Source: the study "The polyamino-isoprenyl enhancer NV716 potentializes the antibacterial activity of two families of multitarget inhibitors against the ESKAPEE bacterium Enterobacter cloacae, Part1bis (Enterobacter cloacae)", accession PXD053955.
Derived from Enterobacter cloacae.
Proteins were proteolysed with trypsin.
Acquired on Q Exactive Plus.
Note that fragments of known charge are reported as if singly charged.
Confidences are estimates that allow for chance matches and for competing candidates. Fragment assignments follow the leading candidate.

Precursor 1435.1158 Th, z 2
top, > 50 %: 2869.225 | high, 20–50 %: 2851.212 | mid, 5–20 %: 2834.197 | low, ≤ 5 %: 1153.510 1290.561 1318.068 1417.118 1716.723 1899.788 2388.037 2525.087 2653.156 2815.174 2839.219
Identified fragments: y12 at 1153.510; y13 at 1290.561; y19 at 1899.788; y25 at 2388.037; y26 at 2525.087; y27 at 2653.156; b17 at 1716.723; y27-H2O(2+) at 1318.068; precursor at 2869.225
Possible identities:
1. SEQHGSSSGLSSSYGQHGSGSHQSSGHGR | low